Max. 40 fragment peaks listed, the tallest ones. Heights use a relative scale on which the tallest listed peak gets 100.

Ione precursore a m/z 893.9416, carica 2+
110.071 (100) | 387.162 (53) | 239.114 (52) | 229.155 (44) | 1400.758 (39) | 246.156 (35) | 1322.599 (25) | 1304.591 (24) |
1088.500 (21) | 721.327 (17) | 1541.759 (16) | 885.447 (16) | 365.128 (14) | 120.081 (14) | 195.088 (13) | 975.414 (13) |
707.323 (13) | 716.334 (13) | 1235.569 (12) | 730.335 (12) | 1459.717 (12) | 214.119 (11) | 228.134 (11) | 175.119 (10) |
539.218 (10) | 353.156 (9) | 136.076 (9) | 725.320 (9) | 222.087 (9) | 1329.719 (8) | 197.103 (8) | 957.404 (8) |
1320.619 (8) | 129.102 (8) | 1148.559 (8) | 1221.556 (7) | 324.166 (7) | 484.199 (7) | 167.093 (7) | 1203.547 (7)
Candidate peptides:
1. THNGESVSYLFSHVPL | very high
Modified residues: none; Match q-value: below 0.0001; Residues the ladder does not order: T1-H2, G4-E5, S6-V7, S8-Y9, P15-L16
Peak labels: 229.16 -> y2 | 239.11 -> b2 | 353.16 -> b3 | 539.22 -> b5 | 725.32 -> b7 | 975.41 -> b9 | 1088.50 -> b10 | 1235.57 -> b11 | 1322.60 -> b12 | 730.34 -> b13++ | 957.40 -> b9-H2O | 1304.59 -> b12-H2O | 721.33 -> b13-H2O++ | 324.17 -> int SHV | 110.07 -> Imm-H | 120.08 -> Imm-F | 136.08 -> Imm-Y

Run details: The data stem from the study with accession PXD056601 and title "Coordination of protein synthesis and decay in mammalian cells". Sample origin: Mus musculus. The proteins were cleaved with trypsin. Fragmentation by HCD; spectra measured on Orbitrap Exploris 480.